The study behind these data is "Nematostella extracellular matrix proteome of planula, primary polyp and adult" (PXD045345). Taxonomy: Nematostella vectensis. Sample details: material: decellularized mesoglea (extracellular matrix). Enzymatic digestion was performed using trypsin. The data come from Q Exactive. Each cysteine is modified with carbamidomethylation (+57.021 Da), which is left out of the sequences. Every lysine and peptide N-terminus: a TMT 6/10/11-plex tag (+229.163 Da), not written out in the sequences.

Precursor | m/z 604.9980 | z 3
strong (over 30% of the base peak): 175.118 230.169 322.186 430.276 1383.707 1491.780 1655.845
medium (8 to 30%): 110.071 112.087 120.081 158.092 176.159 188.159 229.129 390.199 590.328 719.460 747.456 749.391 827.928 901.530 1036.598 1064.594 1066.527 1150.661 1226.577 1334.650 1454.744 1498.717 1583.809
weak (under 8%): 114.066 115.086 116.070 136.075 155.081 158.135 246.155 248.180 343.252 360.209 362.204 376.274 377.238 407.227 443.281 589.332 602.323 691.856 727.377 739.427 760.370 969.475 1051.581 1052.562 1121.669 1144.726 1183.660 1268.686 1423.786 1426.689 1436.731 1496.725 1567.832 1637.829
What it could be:
- CKPGYFGDAIAR: almost certain
Modifications: only the fixed ones; Chemical formula: C76[13C]8H131N19[15N]2O21S; Calculated mass: 1811.9758 Da; Error: -2.0 ppm; Cleavages seen: 11 of 11; From protein: Laminin subunit beta-1 (NEMVEDRAFT_v1g187372, A7S9X8); Residues: 997-1008; Protein's organism: Nematostella vectensis; Measured neutral mass: 1811.972 Da
Peak identities: 1383.707 (b8+), 230.169 (intact tag), 175.118 (y1+), 430.276 (y4+), 1454.744 (b9+), 1066.527 (y10+), 719.460 (a2+), 747.456 (b2+), 120.081 (imm F), 1064.594 (b5+), 390.199 (b1+), 1036.598 (a5+), 229.129 (y2-NH3+), 158.092 (y1-NH3+), 901.530 (b4+), 749.391 (y7+), 112.087 (imm R-NH3), 1423.786 (y11+), 1567.832 (b10+), 602.323 (y6+), 362.204 (a1+), 136.075 (imm Y), 246.155 (y2+), 969.475 (y9+), 155.081 (internal-PG), 1268.686 (b7+), 1436.731 (b9-H2O+)